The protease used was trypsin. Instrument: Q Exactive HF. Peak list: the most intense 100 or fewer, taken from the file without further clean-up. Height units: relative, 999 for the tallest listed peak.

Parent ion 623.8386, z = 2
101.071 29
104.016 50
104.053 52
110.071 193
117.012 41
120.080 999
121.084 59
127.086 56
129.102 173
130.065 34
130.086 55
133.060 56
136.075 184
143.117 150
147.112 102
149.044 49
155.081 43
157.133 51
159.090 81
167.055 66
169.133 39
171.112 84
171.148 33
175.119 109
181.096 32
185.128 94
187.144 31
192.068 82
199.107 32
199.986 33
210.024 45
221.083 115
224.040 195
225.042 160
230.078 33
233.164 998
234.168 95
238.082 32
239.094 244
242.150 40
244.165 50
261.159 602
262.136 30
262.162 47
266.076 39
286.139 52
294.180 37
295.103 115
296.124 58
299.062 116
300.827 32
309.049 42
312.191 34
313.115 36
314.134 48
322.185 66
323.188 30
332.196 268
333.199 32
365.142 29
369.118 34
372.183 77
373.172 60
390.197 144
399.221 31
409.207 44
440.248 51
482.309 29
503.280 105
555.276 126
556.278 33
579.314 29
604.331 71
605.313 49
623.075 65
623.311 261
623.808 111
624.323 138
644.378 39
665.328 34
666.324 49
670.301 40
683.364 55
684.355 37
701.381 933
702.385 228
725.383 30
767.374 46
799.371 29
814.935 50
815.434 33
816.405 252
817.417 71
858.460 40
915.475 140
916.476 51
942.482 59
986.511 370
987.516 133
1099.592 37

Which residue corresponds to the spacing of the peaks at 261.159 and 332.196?
Subtraction gives 71.037, which matches the residue mass of alanine (A) (71.037).

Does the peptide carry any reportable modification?
No, none.

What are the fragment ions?
y1 147.112
y2 262.136
y3 390.197
y4 503.280
y5 604.331
y6 701.381
y7 816.405
y8 915.475
y9 986.511
y10 1099.592
b2 261.159
b3 332.196
y1-H2O 129.102
y1-NH3 130.086
y3-H2O 372.183
y3-NH3 373.172
y6-H2O 683.364
y6-NH3 684.355
a2 233.164
internal AV-CO 143.117
internal LA-CO 157.133
internal AV 171.112
internal PT-H2O 181.096
internal LA 185.128
internal PT 199.107
internal LQ 242.150
internal AVD 286.139
internal PTL-H2O 294.180
internal DPT-H2O 296.124
internal PTL 312.191
internal DPT 314.134
internal LAVD 399.221
internal PTLQ 440.248
internal PTLQD 555.276
immonium Q 101.071
immonium F 120.080
immonium F iso1 121.084
a2 iso1 234.168
b2 iso1 262.162
b3 iso1 333.199
internal PTLQD iso1 556.278
y6 iso1 702.385
y8 iso1 916.476
y9 iso1 987.516

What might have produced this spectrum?
FLAVDPTLQDK (99%)

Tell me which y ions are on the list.
y1, y2, y3, y4, y5, y6, y7, y8, y9 and y10.

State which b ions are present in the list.
b2 and b3.

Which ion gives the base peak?
Ion immonium F is the peak at m/z 120.080: the immonium ion of phenylalanine.